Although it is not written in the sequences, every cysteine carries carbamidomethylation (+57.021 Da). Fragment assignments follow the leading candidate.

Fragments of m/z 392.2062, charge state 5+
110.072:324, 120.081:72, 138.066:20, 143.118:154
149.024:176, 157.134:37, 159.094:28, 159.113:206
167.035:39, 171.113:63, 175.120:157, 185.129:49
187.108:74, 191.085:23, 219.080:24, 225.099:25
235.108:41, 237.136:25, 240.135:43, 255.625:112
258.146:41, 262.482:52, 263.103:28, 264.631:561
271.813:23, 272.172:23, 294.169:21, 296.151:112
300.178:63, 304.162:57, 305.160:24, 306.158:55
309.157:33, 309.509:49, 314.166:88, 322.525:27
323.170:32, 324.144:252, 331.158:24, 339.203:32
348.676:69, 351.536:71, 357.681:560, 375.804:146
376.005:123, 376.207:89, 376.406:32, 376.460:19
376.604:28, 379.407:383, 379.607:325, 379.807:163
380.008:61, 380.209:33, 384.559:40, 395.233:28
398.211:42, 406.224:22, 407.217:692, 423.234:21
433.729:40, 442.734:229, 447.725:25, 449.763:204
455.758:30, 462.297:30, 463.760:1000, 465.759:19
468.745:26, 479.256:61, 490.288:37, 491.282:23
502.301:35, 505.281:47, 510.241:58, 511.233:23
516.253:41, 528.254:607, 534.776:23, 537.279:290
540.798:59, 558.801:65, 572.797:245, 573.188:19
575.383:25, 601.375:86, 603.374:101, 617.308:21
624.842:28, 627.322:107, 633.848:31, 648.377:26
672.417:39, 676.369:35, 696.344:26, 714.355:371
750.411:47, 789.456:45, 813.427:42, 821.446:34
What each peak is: 175.120 y1; 304.162 y2; 528.254 y4; 264.631 y4 2+; 627.322 y5; 314.166 y5 2+; 442.734 y8 2+; 516.253 y9 2+; 324.144 b2; 617.308 b4; 309.157 b4 2+; 714.355 b5; 357.681 b5 2+; 813.427 b6; 407.217 b6 2+; 271.813 b6 3+; 463.760 b7 2+; 309.509 b7 3+; 537.279 b8 2+; 572.797 b9 2+; 510.241 y4-H2O; 255.625 y4-H2O 2+; 305.160 y5-H2O 2+; 433.729 y8-H2O 2+; 696.344 b5-H2O; 348.676 b5-H2O 2+; 398.211 b6-H2O 2+; 296.151 a2; 379.407 parent-CH4SO 5+; 143.118 int. AV-CO; 159.113 int. VS-CO; 171.113 int. AV; 187.108 int. VS; 191.085 int. M[Oxidation]A-CO; 219.080 int. M[Oxidation]A; 225.099 int. HS; 237.136 int. VH; 240.135 int. AVS-H2O; 258.146 int. AVS; 294.169 int. HR; 423.234 int. VSVH; 490.288 int. HRPV; 110.072 Imm-H; 159.094 Imm-W; 379.607 parent-CH4SO 5+ isotope; 379.807 parent-CH4SO 5+ 2nd isotope; 380.008 parent-CH4SO 5+ 3rd isotope
Assignment: HWHRPVLM[Oxidation]AVSVHSER, secure, 99%
Mods: oxidation on M8
Error: +2.3 ppm
Share of listed intensity explained: 75%
Backbone bonds with an ion: 11 of 15
Residues whose order the peaks leave open: H1-W2, H3-R4, V10-S11, H13-S14

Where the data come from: Sample origin: Homo sapiens. Enzyme: trypsin. Fragmentation: HCD.